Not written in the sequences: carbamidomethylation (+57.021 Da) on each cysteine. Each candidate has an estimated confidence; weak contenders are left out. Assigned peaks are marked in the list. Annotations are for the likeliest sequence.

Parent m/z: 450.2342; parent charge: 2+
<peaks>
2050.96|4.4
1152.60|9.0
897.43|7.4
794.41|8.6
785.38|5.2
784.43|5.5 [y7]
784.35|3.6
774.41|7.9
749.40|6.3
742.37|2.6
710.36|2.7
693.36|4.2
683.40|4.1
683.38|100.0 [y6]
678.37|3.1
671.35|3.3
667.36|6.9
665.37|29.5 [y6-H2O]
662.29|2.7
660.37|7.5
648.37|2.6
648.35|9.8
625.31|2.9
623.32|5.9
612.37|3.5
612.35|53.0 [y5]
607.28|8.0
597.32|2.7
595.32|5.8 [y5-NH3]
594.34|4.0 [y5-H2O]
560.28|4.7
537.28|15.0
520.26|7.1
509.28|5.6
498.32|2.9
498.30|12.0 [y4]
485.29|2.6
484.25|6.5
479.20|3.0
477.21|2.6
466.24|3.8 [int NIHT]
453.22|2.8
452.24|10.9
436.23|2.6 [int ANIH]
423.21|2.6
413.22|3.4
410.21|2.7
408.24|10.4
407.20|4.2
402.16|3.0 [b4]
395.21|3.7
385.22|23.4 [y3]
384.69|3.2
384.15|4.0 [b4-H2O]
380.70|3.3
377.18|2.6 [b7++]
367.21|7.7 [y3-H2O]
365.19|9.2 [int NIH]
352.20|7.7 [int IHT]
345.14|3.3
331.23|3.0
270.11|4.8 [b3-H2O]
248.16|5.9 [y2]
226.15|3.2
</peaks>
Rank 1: DTANIHTK (99%)
Monoisotopic mass: 898.4508 Da
Error: +3.3 ppm
Bonds covered: 7 of 7
Neutral mass: 898.454 Da

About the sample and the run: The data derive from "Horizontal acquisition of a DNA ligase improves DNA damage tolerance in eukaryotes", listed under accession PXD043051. Species sampled: Adineta vaga. Recorded for this sample: material: whole animal soluble protein extract. Digestion enzyme: trypsin. Instrument of acquisition: timsTOF Pro.